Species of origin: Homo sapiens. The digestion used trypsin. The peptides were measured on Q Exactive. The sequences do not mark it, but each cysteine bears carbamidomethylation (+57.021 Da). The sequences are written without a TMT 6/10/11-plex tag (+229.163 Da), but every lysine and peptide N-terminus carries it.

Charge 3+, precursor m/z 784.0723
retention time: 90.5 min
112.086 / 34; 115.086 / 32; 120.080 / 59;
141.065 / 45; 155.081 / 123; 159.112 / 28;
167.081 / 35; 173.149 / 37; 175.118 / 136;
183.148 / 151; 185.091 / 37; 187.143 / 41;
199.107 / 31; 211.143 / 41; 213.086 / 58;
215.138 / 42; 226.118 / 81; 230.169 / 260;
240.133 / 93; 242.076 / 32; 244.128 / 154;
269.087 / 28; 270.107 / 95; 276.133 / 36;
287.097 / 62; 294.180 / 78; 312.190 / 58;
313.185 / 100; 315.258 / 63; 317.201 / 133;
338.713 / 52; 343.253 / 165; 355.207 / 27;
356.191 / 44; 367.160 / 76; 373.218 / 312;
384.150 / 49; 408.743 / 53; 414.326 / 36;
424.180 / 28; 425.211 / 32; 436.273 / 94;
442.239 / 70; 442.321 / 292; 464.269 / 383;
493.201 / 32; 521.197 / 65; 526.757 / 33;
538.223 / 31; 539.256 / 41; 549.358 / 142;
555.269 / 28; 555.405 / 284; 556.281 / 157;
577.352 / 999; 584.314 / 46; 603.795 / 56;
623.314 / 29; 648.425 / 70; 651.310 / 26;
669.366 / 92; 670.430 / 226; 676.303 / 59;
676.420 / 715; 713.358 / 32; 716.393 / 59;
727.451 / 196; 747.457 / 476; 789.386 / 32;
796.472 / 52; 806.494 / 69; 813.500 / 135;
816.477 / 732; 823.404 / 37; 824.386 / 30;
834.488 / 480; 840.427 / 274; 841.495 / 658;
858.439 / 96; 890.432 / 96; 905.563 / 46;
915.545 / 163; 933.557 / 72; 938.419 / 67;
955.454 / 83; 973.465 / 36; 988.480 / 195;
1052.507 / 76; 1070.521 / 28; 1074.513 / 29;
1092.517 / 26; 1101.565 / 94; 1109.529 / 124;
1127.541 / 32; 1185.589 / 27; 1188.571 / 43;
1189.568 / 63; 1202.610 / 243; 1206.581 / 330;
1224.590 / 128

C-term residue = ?
Arginine, symbol R.

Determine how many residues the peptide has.
Residue count: 20.

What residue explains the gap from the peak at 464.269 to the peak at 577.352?
The interval measures 113.083 and matches leucine or isoleucine (L/I), residue mass 113.084.

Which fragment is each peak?
m/z 112.086: imm. R-NH3
m/z 120.080: imm. F
m/z 155.081: int. PG
m/z 175.118: y1
m/z 183.148: int. LP-CO
m/z 185.091: int. PD-CO
m/z 199.107: int. PT
m/z 211.143: int. LP
m/z 213.086: int. PD
m/z 230.169: whole tag
m/z 270.107: int. GPD
m/z 287.097: int. DGN
m/z 317.201: b1
m/z 355.207: y3-H2O
m/z 356.191: y3-NH3
m/z 367.160: int. PGPD
m/z 373.218: y3
m/z 384.150: int. PDGN
m/z 424.180: int. PGPDG
m/z 436.273: a2
m/z 442.239: y4-H3PO4
m/z 464.269: b2
m/z 526.757: y10-H3PO4^2+
m/z 538.223: int. PGPDGN
m/z 549.358: a3
m/z 555.269: y11-H3PO4^2+
m/z 556.281: y5-H3PO4
m/z 577.352: b3
m/z 603.795: y12-H3PO4^2+
m/z 648.425: a4
m/z 669.366: y6-H3PO4
m/z 676.420: b4
m/z 747.457: b5
m/z 806.494: a6
m/z 816.477: b6-H2O
m/z 834.488: b6
m/z 840.427: y8-H3PO4
m/z 905.563: a7
m/z 915.545: b7-H2O
m/z 933.557: b7
m/z 955.454: y9-H3PO4
m/z 1052.507: y10-H3PO4
m/z 1109.529: y11-H3PO4
m/z 1206.581: y12-H3PO4

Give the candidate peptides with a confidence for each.
SFLVASVLPGPDGNINS(ph)PTR - 99%

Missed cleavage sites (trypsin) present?
Count: 0.

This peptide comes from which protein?
Pogo transposable element with ZNF domain (POGZ, Q7Z3K3), residues 1322 to 1341.